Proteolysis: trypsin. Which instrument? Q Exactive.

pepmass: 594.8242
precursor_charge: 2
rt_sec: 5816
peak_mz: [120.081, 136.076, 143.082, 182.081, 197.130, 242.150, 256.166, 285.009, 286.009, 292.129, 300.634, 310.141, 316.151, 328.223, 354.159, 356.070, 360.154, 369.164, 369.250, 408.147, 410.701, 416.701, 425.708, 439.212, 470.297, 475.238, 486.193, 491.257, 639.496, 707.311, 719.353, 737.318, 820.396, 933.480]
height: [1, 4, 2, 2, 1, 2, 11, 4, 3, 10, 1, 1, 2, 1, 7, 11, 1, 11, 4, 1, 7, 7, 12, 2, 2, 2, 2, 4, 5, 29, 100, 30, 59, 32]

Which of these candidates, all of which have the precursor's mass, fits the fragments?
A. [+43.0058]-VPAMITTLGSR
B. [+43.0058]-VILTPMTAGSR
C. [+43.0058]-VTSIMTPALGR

Option B: [+43.0058]-VILTPMTAGSR. Count of matched b and y ions: 1 for A, 9 for B and 1 for C.

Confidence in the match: good
Fragment ions: 491.257 = y5, 719.353 = y7, 820.396 = y8, 410.701 = y8^2, 933.480 = y9, 143.082 = b1, 256.166 = b2, 369.250 = b3, 470.297 = b4, 328.223 = internal ILT